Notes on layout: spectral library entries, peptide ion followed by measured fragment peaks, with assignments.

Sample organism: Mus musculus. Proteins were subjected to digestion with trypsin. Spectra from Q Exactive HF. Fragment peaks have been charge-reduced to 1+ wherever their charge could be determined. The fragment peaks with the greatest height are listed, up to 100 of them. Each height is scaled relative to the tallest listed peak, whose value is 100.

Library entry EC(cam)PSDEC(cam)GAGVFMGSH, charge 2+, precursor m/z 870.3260
102.056 17 a1
110.072 21 imm(H)
115.087 2
116.071 3
120.081 4 imm(F)
127.087 4
129.066 100 int(GA)
133.043 3 imm(C(cam))
135.996 2
147.077 59
155.082 8
156.077 92 y1
157.097 20 int(GV)
158.093 9
167.082 2 int(PS-H2O)
173.092 14
179.049 2
181.061 4
185.092 18 int(PS)
186.088 14 int(GAG)
212.103 2
212.139 9
225.098 9 y2-H2O
228.661 10
240.098 12
243.109 18 y2
244.075 24
262.086 20 a2
272.070 26 b2-H2O
273.054 16
282.109 32 int(PSD-H2O)
290.081 59 b2
294.182 14
300.119 51 int(PSD)
300.130 54 y3
323.208 12
327.167 16
345.122 2 int(C(cam)PS)
345.416 1
351.203 22
369.123 6 b3-H2O
381.213 2
401.167 8
405.108 2 int(DEC(cam))
411.151 3
424.220 3
429.162 43 int(PSDE)
431.171 38 y4
434.240 2
438.235 11
444.224 6
446.188 4
452.251 3
495.293 9
505.277 15
523.288 35
532.241 2
544.298 9
549.266 2
553.172 6
561.198 2 a5
567.278 7
571.182 2 b5-H2O
578.240 58 y5
589.193 15 b5
592.309 10
610.320 14
623.340 2
633.296 2
638.743 1
641.351 58
677.308 2 y6
689.257 3
698.372 36
699.242 2
700.221 2 b6-H2O
706.509 1
717.252 7
721.352 9
734.331 28 y7
739.362 17
774.273 3
805.367 11 y8
852.447 10
862.388 23 y9
873.341 8
890.433 3
1005.391 9
1022.420 17 y10
1133.449 6 y11-H2O
1151.460 9 y11
1191.446 1
1199.195 1
1266.489 5 y12
1353.520 7 y13
1363.502 2
1432.561 2 y14-H2O
1450.575 56 y14
1541.675 2
1770.853 1
Chance of being right: 99%